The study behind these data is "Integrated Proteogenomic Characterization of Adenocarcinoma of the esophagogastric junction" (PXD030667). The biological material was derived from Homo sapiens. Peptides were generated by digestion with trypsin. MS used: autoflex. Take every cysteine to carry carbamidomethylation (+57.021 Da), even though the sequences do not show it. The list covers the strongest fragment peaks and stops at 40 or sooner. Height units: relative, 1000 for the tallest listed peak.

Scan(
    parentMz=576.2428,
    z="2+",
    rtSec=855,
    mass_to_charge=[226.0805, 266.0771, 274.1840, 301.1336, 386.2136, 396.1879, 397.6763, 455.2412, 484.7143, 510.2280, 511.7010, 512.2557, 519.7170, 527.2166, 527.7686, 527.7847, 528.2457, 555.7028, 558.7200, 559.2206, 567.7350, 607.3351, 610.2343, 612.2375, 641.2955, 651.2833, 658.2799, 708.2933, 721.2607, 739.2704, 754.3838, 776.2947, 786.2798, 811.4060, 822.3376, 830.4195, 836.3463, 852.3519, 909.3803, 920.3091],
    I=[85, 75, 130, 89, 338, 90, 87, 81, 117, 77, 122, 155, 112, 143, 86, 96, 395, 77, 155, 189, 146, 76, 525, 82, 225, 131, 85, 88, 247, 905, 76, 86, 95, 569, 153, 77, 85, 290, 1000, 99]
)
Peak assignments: 226.08 b2-NH3, 386.21 y4, 396.19 b4-NH3, 455.24 y5-H3PO4, 512.26 y6-H3PO4, 567.74 parent-NH3++, 610.23 y6, 641.30 y7-H3PO4, 721.26 y7-H2O, 739.27 y7, 754.38 y8-H3PO4, 811.41 y9-H3PO4, 852.35 y8, 909.38 y9
Ranking:
  NQGIEGS(+79.97)PGGR (99%)
PTMs: phosphorylation on S7 | Formula: C42H71N16O20P | Calculated monoisotopic mass: 1150.4768 Da | Explained intensity: 61% | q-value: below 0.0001 | Protein match: Coiled-coil domain-containing protein 9B (CCDC9B, Q6ZUT6) | Position in protein: 187-197 | Protein's organism: Homo sapiens | Observed mass: 1150.471 Da | Order taken from the database: N1-Q2, G6-S7, P8-R11